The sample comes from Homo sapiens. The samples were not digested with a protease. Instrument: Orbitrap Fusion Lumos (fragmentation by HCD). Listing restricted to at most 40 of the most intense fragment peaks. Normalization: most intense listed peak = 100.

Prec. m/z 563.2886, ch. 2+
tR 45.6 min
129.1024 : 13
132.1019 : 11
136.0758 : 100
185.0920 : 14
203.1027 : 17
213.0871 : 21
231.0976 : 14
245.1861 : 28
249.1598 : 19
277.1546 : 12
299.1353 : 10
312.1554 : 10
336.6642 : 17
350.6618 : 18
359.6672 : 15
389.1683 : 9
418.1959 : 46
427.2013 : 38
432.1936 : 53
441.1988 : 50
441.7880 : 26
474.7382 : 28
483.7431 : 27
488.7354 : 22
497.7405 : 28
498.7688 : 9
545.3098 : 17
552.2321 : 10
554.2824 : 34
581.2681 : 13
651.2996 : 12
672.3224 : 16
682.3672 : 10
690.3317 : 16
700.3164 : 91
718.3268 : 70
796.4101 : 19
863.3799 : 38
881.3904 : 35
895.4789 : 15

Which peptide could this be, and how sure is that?
ETVNHHYLL - 0.99

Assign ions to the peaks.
{"132.1019": "y1 +L", "245.1861": "y2 +L", "545.3098": "y4 +HY", "682.3672": "y5 +H", "796.4101": "y6 +N", "895.4789": "y7 +V", "498.7688": "y8²⁺ +T", "231.0976": "b2 +ET", "581.2681": "b5 +VNH", "718.3268": "b6 +H", "359.6672": "b6²⁺", "881.3904": "b7 +Y", "441.1988": "b7²⁺", "497.7405": "b8²⁺ +L", "213.0871": "b2-H2O", "312.1554": "b3-H2O", "700.3164": "b6-H2O", "350.6618": "b6-H2O²⁺", "863.3799": "b7-H2O", "432.1936": "b7-H2O²⁺", "488.7354": "b8-H2O²⁺", "203.1027": "a2", "690.3317": "a6", "554.2824": "precursor-H2O²⁺", "249.1598": "internal YL-CO", "277.1546": "internal YL", "389.1683": "internal NHH", "552.2321": "internal NHHY", "136.0758": "imm. Y"}

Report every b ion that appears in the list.
b2, b5, b6, b7 and b8.

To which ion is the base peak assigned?
Peak at m/z 136.0758, assigned imm. Y: the immonium ion of tyrosine.

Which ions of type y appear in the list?
y1, y2, y4, y5, y6, y7 and y8.

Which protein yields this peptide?
General transcription factor 3C polypeptide 2 (GTF3C2, Q8WUA4), residues 789 to 797.